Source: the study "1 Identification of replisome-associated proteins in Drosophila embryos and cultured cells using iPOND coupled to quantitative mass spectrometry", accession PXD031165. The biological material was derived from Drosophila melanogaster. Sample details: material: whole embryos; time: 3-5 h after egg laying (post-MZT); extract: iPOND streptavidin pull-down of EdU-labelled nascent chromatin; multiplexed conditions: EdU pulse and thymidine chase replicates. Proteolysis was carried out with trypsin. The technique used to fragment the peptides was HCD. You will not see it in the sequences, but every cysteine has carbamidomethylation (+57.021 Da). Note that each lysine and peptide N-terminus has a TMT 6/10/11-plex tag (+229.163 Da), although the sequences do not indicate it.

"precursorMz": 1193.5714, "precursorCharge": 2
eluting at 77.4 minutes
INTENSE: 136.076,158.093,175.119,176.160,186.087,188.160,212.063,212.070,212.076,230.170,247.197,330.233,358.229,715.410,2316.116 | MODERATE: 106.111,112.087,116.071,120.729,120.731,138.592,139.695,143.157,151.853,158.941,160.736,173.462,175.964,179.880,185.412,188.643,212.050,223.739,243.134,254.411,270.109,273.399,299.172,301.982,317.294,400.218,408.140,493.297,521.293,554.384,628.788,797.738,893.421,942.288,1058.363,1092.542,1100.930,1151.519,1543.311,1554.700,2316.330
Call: QYNEEGSNIYEDANILER (prob. 90%)
Formula: C99[13C]4H157N26[15N]O38; Calculated mass: 2385.1287 Da; Matched intensity: 42%; Cleavages seen: 6 of 17; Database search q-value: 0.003
Interpreted peaks: immonium R-NH3 112.087, immonium Y 136.076, y1-NH3 158.093, y1 175.119, cleaved tag 230.170, int. ANI 299.172, a1 330.233, b1 358.229, y3-NH3 400.218, int. YED 408.140, a2 493.297, b2 521.293, y6 715.410, b5 893.421, b8 1151.519